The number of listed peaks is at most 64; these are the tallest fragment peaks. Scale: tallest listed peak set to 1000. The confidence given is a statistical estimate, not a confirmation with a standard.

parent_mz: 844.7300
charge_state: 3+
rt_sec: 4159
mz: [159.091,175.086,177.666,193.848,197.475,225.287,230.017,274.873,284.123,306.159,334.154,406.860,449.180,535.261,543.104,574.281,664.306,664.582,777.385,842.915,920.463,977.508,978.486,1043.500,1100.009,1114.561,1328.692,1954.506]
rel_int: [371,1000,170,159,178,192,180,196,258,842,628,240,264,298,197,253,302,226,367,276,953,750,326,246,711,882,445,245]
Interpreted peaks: 159.091 [Imm-W]; 284.123 [internal PDA]; 306.159 [a(2)]; 334.154 [b(2)]; 449.180 [b(3)]; 535.261 [y(4)]; 664.306 [y(5)]; 777.385 [y(6)]; 920.463 [y(16)(2+)]; 977.508 [y(8)]; 1100.009 [y(19)(2+)]; 1114.561 [y(9)]; 1328.692 [y(11)]
Best hit: FWDEDPDAIDTLHTVLEVTC[+57.0215]R, 90%
Chemical formula: C111H166N28O38S
Theoretical neutral mass: 2531.1639 Da
Protein: Isoleucine--tRNA ligase (ileS, A0QX46)
Position in protein: 749-769
Taxon: Mycolicibacterium smegmatis
Measured neutral mass: 2531.168 Da

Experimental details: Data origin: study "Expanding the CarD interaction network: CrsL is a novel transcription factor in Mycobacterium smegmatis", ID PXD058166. Sampled organism(s): Mycolicibacterium smegmatis. Sample details: material: cells; genotype: ApeB-FLAG; treatment: anhydrotetracycline induction; dose: 10 ng/mL anhydrotetracycline; time: stationary phase (24 h); medium: Middlebrook 7H9 with 0.2% glycerol and 0.05% Tween 80; extract: anti-FLAG immunoprecipitation eluate. The proteins had been digested by trypsin. Instrument: Orbitrap Fusion Lumos (fragmentation by HCD).